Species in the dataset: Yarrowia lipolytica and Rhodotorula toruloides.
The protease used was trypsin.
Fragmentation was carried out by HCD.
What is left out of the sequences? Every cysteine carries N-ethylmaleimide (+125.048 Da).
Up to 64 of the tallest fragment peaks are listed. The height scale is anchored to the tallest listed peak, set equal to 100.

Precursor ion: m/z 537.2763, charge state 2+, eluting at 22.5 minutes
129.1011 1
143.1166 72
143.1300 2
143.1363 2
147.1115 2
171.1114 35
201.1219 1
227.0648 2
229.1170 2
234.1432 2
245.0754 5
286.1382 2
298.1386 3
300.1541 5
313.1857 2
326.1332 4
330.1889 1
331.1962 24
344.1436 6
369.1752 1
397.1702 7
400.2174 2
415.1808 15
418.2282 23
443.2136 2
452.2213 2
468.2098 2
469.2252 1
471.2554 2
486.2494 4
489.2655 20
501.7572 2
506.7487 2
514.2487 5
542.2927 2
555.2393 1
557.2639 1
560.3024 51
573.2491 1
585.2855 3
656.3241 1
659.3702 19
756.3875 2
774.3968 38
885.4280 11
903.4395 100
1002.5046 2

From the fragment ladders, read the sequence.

The precursor at m/z 537.2763 with charge 2+ has a neutral mass of 1072.538 Da.

Here is the y series, read from the C-terminus and starting from water plus a proton (19.018):
y1 147.1115: +128.0937 = K
y2 234.1432: +87.0317 = S
y3 331.1962: +97.0530 = P
y4 418.2282: +87.0320 = S
y5 489.2655: +71.0373 = A
y6 560.3024: +71.0369 = A
y7 659.3702: +99.0678 = V
y8 774.3968: +115.0266 = D
y9 903.4395: +129.0427 = E
y10 1002.5046: +99.0651 = V
MH+ minus the last y ion: 71.04 = A

b ions, from the N-terminus, starting at a proton (1.007):
b2 171.1114: +170.1041 = a gap that could be A + V, or G + L/I
b3 300.1541: +129.0427 = E
b4 415.1808: +115.0267 = D
b5 514.2487: +99.0679 = V
b6 585.2855: +71.0368 = A
b7 656.3241: +71.0386 = A

The match is AVEDVAASPSK (calculated mass 1072.540 Da).

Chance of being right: 0.99
Annotated peaks:
m/z 129.1011: y1-H2O
m/z 143.1166: a2
m/z 147.1115: y1
m/z 171.1114: b2
m/z 201.1219: int(VE-CO)
m/z 227.0648: int(ED-H2O)
m/z 229.1170: int(VE)
m/z 234.1432: y2
m/z 245.0754: int(ED)
m/z 286.1382: int(DVA)
m/z 300.1541: b3
m/z 313.1857: y3-H2O
m/z 326.1332: int(VED-H2O)
m/z 330.1889: y7++
m/z 331.1962: y3
m/z 344.1436: int(VED)
m/z 397.1702: b4-H2O
m/z 400.2174: y4-H2O
m/z 415.1808: b4
m/z 418.2282: y4
m/z 443.2136: y9-H2O++
m/z 452.2213: y9++
m/z 471.2554: y5-H2O
m/z 489.2655: y5
m/z 501.7572: y10++
m/z 514.2487: b5
m/z 542.2927: y6-H2O
m/z 560.3024: y6
m/z 585.2855: b6
m/z 656.3241: b7
m/z 659.3702: y7
m/z 756.3875: y8-H2O
m/z 774.3968: y8
m/z 885.4280: y9-H2O
m/z 903.4395: y9
m/z 1002.5046: y10